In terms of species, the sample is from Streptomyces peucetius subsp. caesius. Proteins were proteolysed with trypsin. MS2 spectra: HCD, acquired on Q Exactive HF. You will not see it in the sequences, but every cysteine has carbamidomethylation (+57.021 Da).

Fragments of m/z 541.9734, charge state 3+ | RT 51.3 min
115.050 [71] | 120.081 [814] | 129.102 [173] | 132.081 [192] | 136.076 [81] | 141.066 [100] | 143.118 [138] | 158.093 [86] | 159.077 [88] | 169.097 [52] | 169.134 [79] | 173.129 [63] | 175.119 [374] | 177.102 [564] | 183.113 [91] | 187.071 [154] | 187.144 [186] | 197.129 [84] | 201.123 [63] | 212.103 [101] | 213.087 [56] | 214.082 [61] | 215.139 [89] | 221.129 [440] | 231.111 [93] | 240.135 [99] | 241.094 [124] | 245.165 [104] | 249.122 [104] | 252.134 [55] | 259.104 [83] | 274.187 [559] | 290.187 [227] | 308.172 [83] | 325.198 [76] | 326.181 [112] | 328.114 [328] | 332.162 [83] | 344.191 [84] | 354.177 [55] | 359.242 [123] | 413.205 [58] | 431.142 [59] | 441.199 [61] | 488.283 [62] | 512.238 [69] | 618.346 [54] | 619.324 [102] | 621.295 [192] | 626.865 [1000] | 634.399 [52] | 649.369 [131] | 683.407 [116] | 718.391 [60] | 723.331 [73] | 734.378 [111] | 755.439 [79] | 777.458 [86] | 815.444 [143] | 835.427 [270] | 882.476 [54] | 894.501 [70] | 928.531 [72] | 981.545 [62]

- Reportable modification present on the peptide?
  No, none to report.

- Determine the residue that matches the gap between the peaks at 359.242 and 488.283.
  That is a gap of 129.041, so it matches glutamate (E) (residue mass 129.043).

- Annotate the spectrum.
  175.119 y1+ +R, 359.242 y3+ +LA, 488.283 y4+ +E, 619.324 y5+ +M, 718.391 y6+ +V, 815.444 y7+ +P, 928.531 y8+ +L, 626.865 y11++ +PAR, 683.407 y12++ +L, 755.439 y14++ +GS, 115.050 b2+ +GG, 259.104 b4+ +GS, 158.093 y1-NH3+, 618.346 y11-NH3++, 241.094 b4-H2O+, 354.177 b5-H2O+, 231.111 a4+, 325.198 internal PAR

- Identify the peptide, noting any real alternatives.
  GGGSLPARLPVMELAR 99%